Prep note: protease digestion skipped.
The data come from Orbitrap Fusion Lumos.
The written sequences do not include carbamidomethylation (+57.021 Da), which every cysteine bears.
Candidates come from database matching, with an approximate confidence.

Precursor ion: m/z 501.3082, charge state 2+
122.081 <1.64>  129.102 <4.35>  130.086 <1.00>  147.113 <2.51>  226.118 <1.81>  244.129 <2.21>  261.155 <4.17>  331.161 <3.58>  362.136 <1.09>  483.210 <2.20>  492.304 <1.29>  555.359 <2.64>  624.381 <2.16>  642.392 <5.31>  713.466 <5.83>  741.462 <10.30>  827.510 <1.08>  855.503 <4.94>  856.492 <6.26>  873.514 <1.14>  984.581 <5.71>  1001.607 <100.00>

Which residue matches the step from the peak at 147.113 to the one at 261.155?
Gap: 114.042 | Match: asparagine (N) | Residue mass: 114.043

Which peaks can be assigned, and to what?
parent: 1001.607
b7: 741.462
a7: 713.466
b6: 642.392
b8: 855.503
y1-H2O: 129.102
y2: 261.155
b5: 555.359
y1: 147.113
y2-NH3: 244.129
b6-H2O: 624.381
parent-H2O 2+: 492.304
a8: 827.510
y1-NH3: 130.086

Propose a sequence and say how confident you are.
RLATISVNK
Confidence in the match: 99%

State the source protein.
Prenylcysteine oxidase 1-like (PCYOX1L, Q8NBM8), residues 66 to 74.

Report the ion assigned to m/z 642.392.
It is b6 at m/z 642.392: the first 6 residues (RLATIS), charge 1+.

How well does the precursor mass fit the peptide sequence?
The calculated m/z comes out at 501.3087, for an error of -1.1 ppm.